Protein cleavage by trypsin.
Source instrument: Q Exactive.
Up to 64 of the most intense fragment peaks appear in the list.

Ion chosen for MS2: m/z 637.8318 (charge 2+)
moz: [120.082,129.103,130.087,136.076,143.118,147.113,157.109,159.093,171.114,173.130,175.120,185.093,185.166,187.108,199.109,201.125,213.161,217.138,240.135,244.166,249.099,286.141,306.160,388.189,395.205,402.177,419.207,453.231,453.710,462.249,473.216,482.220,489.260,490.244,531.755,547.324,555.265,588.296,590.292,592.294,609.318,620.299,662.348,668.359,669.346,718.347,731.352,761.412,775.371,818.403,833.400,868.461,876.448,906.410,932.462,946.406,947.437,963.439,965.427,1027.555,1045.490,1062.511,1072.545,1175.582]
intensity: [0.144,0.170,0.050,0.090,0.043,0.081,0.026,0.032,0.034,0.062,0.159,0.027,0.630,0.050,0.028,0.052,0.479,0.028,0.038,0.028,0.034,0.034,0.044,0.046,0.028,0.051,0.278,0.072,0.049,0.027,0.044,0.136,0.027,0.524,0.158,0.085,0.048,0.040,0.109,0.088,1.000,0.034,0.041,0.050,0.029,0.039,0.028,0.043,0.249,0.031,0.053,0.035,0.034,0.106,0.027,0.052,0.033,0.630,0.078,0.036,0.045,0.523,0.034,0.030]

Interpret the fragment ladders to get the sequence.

Neutral precursor mass: 1273.649 Da, from m/z 637.8318 at charge 2+.

y series (read from the C-terminus; start 19.018, water plus a proton):
y1 175.120: +156.102 = R
y2 306.160: +131.040 = M
y3 453.231: +147.071 = F
y4 590.292: +137.061 = H
y5 718.347: +128.055 = Q
y6 775.371: +57.024 = G
y7 906.410: +131.039 = M
y8 963.439: +57.029 = G
y9 1062.511: +99.072 = V
y10 1175.582: +113.071 = L/I
Difference between MH+ and the last y ion: 99.07 = V

Sequence matched: VLVGMGQHFMR (theoretical mass 1273.642 Da). The mass differences alone cannot distinguish L from I.

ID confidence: high
Peak assignments: 120.082 imm F, 157.109 y1-18, 175.120 y1, 185.166 a2, 213.161 b2, 306.160 y2, 388.189 y6^2+, 453.231 y3, 453.710 y7^2+, 482.220 y8^2+, 531.755 y9^2+, 588.296 y10^2+, 590.292 y4, 718.347 y5, 775.371 y6, 906.410 y7, 946.406 y8-17, 963.439 y8, 1062.511 y9, 1175.582 y10